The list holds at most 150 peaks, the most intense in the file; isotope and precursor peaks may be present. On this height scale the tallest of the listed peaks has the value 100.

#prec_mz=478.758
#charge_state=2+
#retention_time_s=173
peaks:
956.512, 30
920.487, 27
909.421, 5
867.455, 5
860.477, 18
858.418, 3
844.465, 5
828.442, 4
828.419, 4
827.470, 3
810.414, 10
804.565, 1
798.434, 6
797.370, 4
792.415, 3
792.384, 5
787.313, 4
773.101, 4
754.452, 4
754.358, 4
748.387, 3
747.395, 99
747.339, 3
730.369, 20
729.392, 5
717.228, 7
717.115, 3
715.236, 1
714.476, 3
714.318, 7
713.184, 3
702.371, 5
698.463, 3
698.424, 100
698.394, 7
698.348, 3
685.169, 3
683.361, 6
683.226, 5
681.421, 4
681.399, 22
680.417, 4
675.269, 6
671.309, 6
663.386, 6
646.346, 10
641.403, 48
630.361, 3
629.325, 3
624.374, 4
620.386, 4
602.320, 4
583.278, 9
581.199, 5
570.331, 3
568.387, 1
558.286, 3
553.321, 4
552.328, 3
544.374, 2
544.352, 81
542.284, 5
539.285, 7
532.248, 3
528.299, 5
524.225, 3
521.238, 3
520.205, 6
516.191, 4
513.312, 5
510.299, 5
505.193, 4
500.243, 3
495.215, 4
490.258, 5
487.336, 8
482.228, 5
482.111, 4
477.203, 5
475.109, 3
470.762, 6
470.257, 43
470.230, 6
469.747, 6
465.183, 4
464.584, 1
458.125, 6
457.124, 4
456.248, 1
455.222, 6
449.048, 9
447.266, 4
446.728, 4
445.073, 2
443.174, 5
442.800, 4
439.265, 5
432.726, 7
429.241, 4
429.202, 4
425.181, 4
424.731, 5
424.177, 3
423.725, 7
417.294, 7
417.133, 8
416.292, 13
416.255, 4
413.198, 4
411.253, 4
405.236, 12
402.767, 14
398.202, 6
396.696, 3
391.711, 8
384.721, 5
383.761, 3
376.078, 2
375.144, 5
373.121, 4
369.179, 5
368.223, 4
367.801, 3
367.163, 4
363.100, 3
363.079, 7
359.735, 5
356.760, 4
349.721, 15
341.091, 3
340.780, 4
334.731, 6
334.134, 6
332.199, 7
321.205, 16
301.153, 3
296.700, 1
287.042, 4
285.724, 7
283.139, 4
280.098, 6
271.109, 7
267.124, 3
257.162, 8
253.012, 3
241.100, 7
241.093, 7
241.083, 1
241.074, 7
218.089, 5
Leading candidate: EEGPGALRK (confident, 99%)
Modifications: none
Formula: C40H69N13O14
Calculated mass: 955.5087 Da
Share of listed intensity explained: 37%
Bonds covered: 7 of 8
Source protein: DNA ligase (LIG1, A0A3S5ZPU0)
Organism: Bos taurus
Annotated peaks: 241.083 is b2-H2O; 283.139 is internal GPGA; 321.205 is y6^2+; 349.721 is y7^2+; 396.696 is b8-H2O^2+; 405.236 is y8-H2O^2+; 416.292 is y3; 417.294 is y3 iso1; 469.747 is precursor-H2O^2+; 470.257 is precursor-NH3^2+; 470.762 is precursor-NH3^2+ iso1; 487.336 is y4; 544.352 is y5; 624.374 is y6-NH3; 641.403 is y6; 681.399 is y7-NH3; 698.424 is y7; 792.384 is b8-H2O; 810.414 is b8; 827.470 is y8; 956.512 is precursor

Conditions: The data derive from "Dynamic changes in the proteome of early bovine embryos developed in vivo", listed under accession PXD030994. The sample was sourced from Bos taurus. Conditions of this sample: strain: Holstein (donor dams); material: pooled embryos; setting: developed in vivo; time: 8-12 cell stage. Digestion enzyme: trypsin. The instrument was timsTOF Pro.